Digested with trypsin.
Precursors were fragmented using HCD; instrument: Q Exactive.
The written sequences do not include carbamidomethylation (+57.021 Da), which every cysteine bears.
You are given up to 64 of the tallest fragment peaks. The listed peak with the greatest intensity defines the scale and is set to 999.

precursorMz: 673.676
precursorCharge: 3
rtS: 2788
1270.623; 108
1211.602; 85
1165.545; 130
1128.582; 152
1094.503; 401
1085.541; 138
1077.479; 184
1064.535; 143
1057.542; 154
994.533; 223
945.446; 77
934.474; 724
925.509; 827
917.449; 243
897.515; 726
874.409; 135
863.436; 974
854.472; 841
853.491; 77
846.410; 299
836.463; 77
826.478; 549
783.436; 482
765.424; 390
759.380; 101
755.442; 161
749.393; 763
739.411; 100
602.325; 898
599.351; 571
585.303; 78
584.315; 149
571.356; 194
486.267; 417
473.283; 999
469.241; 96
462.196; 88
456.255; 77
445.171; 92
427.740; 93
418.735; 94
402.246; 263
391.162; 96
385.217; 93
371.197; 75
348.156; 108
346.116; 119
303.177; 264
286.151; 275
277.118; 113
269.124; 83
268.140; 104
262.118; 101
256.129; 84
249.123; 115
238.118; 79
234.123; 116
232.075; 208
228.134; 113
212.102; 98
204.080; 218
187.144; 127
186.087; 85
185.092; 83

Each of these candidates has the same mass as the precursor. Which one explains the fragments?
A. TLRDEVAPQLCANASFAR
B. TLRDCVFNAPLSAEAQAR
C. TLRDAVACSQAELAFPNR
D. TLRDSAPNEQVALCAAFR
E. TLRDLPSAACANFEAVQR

Answer: E
Matched b and y ions per candidate: 1 for A, 1 for B, 1 for C, 3 for D and 17 for E.

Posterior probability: 99%
Ions assigned: 303.177 y(2), 402.246 y(3), 473.283 y(4), 602.325 y(5), 749.393 y(6), 863.436 y(7), 934.474 y(8), 1094.503 y(9), 1165.545 y(10), 486.267 b(4), 599.351 b(5), 783.436 b(7), 854.472 b(8), 427.740 b(8)^2, 925.509 b(9), 1085.541 b(10), 1270.623 b(12), 286.151 y(2)-NH3, 385.217 y(3)-NH3, 456.255 y(4)-NH3, 584.315 y(5)-H2O, 585.303 y(5)-NH3, 846.410 y(7)-NH3, 917.449 y(8)-NH3, 1077.479 y(9)-NH3, 469.241 b(4)-NH3, 765.424 b(7)-H2O, 836.463 b(8)-H2O, 418.735 b(8)-H2O^2, 187.144 a(2), 571.356 a(5), 755.442 a(7), 826.478 a(8), 897.515 a(9), 1057.542 a(10), 185.092 internal PS, 186.087 internal AN, 204.080 internal AC-CO, 228.134 internal VQ, 232.075 internal AC, 234.123 internal NF-CO, 238.118 internal PSA-H2O, 249.123 internal FE-CO, 256.129 internal PSA, 262.118 internal NF, 277.118 internal FE, 346.116 internal CAN, 348.156 internal FEA, 391.162 internal NFE, 462.196 internal ANFE